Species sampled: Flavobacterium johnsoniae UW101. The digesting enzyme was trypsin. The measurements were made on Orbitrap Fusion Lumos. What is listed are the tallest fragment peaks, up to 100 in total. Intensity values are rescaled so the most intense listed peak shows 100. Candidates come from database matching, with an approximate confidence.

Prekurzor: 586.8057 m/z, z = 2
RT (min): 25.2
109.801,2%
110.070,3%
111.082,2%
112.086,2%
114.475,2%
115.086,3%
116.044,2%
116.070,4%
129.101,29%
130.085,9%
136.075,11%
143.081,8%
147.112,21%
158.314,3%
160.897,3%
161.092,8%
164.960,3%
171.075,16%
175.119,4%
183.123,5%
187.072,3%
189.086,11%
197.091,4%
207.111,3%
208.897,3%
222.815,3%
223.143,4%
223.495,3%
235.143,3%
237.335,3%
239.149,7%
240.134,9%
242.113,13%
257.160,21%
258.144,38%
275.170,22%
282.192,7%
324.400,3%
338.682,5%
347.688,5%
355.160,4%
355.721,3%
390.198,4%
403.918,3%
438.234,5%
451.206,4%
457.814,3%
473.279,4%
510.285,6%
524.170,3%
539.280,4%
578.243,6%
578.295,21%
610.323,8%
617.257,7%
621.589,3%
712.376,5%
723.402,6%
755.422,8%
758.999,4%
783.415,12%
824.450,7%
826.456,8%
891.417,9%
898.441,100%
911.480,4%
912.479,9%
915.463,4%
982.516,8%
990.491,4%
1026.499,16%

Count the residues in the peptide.
10 residues.

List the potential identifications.
[Delta:H(2)C(2)]-RVPMTTADQK
How sure: strong
Runners-up: nothing close

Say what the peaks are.
147.112 = y1, 275.170 = y2, 390.198 = y3, 891.417 = y8, 990.491 = y9, 183.123 = b1, 282.192 = b2, 510.285 = b4, 712.376 = b6, 783.415 = b7, 898.441 = b8, 1026.499 = b9, 129.101 = y1-H2O, 130.085 = y1-NH3, 257.160 = y2-H2O, 258.144 = y2-NH3, 347.688 = b6-H2O 2+, 755.422 = a7, 578.295 = precursor-NH3 2+, 187.072 = int AD, 617.257 = int PMTTAD, 112.086 = imm. R-NH3

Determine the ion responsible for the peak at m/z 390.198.
m/z 390.198 is due to y3, that is, the last 3 residues (DQK), charge 1+.

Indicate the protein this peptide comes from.
4Fe-4S ferredoxin, iron-sulfur binding domain protein (Fjoh_1635, A5FJF2), residues 296 to 305.

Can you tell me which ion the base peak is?
That's b8 at m/z 898.441, in other words the first 8 residues (RVPMTTAD), charge 1+.

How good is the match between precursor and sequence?
Calculated m/z: 586.8082; error: -4.3 ppm.